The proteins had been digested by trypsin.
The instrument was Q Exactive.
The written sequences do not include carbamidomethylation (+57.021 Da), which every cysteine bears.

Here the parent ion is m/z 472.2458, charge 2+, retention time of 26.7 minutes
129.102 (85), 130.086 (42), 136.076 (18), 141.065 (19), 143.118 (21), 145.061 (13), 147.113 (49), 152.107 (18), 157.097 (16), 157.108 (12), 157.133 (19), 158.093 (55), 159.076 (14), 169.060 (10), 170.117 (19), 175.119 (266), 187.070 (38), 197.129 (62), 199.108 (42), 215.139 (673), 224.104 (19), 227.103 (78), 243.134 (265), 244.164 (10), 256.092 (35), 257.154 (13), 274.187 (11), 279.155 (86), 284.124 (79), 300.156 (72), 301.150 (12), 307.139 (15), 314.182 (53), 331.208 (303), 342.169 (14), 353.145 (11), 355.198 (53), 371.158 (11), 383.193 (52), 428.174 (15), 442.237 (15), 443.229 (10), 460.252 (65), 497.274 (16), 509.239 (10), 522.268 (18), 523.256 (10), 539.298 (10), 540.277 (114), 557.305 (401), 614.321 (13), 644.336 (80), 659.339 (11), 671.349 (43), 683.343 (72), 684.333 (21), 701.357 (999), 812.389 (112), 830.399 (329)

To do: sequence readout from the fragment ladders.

The precursor ion (m/z 472.2458, charge 2+) has a neutral mass of 942.477 Da.

y series (read from the C-terminus; start 19.018, water plus a proton):
y1 175.119: +156.101 = R
y2 274.187: +99.068 = V
y3 331.208: +57.021 = G
y4 460.252: +129.044 = E
y5 557.305: +97.053 = P
y6 644.336: +87.031 = S
y7 701.357: +57.021 = G
y8 830.399: +129.042 = E
Interval from the last y ion to the full peptide (MH+): 113.09 = L/I

Take a proton (1.007) as the start and read the b series from the N-terminus:
b2 243.134: +242.127 = a gap that fits E + L/I, or K + N (order open)
b3 300.156: +57.022 = G

It matches LEGSPEGVR, which is 942.477 Da by calculation. The steps do not tell L from I, so the letters chosen there are not shown by the ladders.

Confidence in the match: secure
Fragment ions:
701.357	y7
215.139	a2
557.305	y5
830.399	y8
331.208	y3
175.119	y1
243.134	b2
540.277	y5-NH3
812.389	y8-H2O
279.155	y5^2+
129.102	int. GV-CO
644.336	y6
284.124	int. PEG
227.103	int. PE
300.156	b3
683.343	y7-H2O
460.252	y4
158.093	y1-NH3
314.182	y3-NH3
383.193	int. PEGV
199.108	int. PE-CO
187.070	int. EG
684.333	y7-NH3
157.097	int. GV
442.237	y4-H2O
159.076	int. EG-CO
145.061	int. GS
157.108	y1-H2O
274.187	y2
371.158	int. EGSP
443.229	y4-NH3
539.298	y5-H2O
169.060	int. EG-H2O